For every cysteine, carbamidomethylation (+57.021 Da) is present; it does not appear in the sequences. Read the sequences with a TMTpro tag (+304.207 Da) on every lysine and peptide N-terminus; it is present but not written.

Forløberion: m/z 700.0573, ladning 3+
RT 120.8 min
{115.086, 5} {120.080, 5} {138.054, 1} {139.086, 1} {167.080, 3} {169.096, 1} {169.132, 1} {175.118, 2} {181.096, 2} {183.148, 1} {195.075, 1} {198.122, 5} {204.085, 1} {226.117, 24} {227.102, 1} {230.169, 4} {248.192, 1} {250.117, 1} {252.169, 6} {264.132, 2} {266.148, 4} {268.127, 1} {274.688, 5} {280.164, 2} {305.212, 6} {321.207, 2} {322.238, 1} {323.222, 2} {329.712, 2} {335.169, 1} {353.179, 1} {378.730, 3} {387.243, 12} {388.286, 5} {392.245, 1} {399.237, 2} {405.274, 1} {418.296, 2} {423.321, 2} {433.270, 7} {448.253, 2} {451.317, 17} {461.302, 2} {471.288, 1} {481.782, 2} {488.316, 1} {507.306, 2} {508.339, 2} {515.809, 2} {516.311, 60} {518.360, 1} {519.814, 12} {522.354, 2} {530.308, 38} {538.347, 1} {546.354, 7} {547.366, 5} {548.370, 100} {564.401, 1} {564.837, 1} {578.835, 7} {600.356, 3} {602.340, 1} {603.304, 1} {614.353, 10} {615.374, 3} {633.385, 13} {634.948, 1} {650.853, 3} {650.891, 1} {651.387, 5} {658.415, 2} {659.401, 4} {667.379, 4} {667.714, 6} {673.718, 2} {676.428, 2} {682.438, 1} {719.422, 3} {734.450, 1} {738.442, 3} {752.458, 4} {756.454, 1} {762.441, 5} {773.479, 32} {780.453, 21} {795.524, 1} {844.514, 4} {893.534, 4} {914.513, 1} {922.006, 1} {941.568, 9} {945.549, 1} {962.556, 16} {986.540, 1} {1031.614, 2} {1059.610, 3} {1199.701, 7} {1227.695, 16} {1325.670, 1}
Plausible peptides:
- QLSFIS[Phospho]PPAPQPK: 99%
Modifications: phosphorylation on S6
Molecular formula: C82[13C]14H155N18[15N]4O27P
Theoretical neutral mass: 2097.1521 Da
Intensity explained: 59%
Cleavages seen: 12 of 12
Measured neutral mass: 2097.150 Da
Order taken from the database: none
Fragment matches:
y_1 451.317
y_2 548.370
y_2++ 274.688
y_3 676.428
y_4 773.479
y_4++ 387.243
y_5 844.514
y_6 941.568
y_6++ 471.288
y_7++ 519.814
b_1 433.270
b_2 546.354
b_3 633.385
b_4 780.453
b_5 893.534
b_9 1325.670
y_3-H2O 658.415
y_3-NH3 659.401
y_4-NH3 756.454
y_4-NH3++ 378.730
y_9-H2O++ 650.853
b_3-H2O 615.374
b_4-H2O 762.441
b_6-H3PO4 962.556
b_7-H3PO4 1059.610
b_9-H3PO4 1227.695
a_1 405.274
a_2 518.360
a_4 752.458
PA internal 169.096
PQ-CO internal 198.122
PQ internal 226.117
PPA internal 266.148
F immonium 120.080
cleaved tag 305.212

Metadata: Phosphoproteomics runs (pSer/pThr/pTyr) of TMT-labelled multiplexed samples, acquired in several TMT batches, each fractionated before LC-MS. TMT-labelled peptides enriched for phosphopeptides (pS/pT/pY), fractionated, analysed by LC-MS with a 180 min gradient. Sample details: fraction: 6. Proteolytic enzyme: trypsin. The peptide ions were fragmented by HCD.